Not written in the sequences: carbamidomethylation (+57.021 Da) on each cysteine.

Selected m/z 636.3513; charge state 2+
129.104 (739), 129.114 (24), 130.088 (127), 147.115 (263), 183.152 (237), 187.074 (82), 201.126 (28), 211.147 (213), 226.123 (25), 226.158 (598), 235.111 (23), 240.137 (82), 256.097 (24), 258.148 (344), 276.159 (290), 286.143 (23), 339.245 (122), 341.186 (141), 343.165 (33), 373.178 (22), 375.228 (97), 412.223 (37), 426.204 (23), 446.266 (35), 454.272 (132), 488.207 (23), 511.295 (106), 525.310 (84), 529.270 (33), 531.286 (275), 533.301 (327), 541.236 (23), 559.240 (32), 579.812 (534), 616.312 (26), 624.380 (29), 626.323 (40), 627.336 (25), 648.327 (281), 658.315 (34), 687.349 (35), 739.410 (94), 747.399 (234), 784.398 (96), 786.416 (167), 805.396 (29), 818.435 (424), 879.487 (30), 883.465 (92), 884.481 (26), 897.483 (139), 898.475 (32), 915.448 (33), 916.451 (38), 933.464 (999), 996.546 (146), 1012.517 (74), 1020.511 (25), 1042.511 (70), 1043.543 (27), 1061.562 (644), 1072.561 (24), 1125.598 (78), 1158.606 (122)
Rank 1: LPKDAVDSAVEK
Estimated confidence: 99%
PTMs: none
Monoisotopic mass: 1270.6769 Da
Error: +8.8 ppm
Source protein: Stromelysin-1 (MMP3, P08254)
Residues: 125-136
Taxon: Homo sapiens
Measured neutral mass: 1270.688 Da
Stretches of unproven order: none
Peaks accounted for: {"y1-H2O": 129.10, "y1-NH3": 130.09, "y1": 147.12, "a2": 183.15, "DA internal": 187.07, "b2": 211.15, "PK internal": 226.16, "y2-H2O": 258.15, "y2": 276.16, "DAV internal": 286.14, "b3": 339.25, "PKD internal": 341.19, "AVDS internal": 373.18, "y3": 375.23, "PKDA internal": 412.22, "y4": 446.27, "b4": 454.27, "PKDAV internal": 511.30, "b5": 525.31, "y10^2": 531.29, "y5": 533.30, "y11^2": 579.81, "b6": 624.38, "PKDAVD internal": 626.32, "y6": 648.33, "b7": 739.41, "y7": 747.40, "y8": 818.44, "b9": 897.48, "y9-H2O": 915.45, "y9-H2O+i": 916.45, "y9": 933.46, "b10": 996.55, "y10-H2O": 1043.54, "y10": 1061.56, "b11": 1125.60, "y11": 1158.61}

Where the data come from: The sample analysed here came from Homo sapiens. Fragmentation mode: HCD.